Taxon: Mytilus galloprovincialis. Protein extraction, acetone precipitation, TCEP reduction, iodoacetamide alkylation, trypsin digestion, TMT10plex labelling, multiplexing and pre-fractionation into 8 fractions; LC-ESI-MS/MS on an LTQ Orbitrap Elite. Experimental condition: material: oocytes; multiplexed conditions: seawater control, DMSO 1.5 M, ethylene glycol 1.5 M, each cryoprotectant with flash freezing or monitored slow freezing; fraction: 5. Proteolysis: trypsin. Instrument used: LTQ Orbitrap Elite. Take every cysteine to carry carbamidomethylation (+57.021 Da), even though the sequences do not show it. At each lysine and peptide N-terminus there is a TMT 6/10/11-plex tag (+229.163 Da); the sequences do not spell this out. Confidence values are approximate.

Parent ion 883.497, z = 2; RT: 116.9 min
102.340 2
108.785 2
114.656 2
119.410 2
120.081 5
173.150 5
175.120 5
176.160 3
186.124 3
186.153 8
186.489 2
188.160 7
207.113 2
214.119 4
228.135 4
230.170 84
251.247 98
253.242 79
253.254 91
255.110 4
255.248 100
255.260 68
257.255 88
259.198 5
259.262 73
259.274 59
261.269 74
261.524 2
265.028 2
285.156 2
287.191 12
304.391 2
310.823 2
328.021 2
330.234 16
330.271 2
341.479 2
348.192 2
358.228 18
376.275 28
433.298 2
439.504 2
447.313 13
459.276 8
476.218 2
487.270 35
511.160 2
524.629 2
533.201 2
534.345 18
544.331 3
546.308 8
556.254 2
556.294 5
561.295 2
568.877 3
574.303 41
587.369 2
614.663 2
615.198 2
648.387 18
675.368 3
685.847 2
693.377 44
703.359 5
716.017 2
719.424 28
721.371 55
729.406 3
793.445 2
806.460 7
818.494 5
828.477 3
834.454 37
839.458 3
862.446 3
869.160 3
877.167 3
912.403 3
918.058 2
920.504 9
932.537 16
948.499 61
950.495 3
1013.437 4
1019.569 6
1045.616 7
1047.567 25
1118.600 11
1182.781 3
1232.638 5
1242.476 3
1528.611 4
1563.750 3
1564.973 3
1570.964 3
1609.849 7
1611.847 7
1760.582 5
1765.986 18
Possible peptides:
1) GAESFINVANSAK [0.99]
Chemical formula: C72[13C]8H130N18[15N]2O24 | Intensity explained: 42% | Backbone bonds with an ion: 12 of 12 | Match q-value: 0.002 | Peptide ends: one end was not made by the enzyme | Order taken from the database: none
Matched peaks:
whole tag	230.17
b7	948.50
b5	721.37
a5	693.38
b4	574.30
b6	834.45
b3	487.27
y5	719.42
y1	376.28
b8	1047.57
b2	358.23
y3	534.35
y4	648.39
precursor	1765.99
a2	330.23
y7	932.54
y2	447.31
b1	287.19
b9	1118.60
a7	920.50
a4	546.31
a3	459.28
y8	1045.62
a6	806.46
a8	1019.57
y6	818.49
b10	1232.64
b5-H2O	703.36
imm. F	120.08
b4-H2O	556.29
a1	259.20
int. SFI	348.19
int. NVA	285.16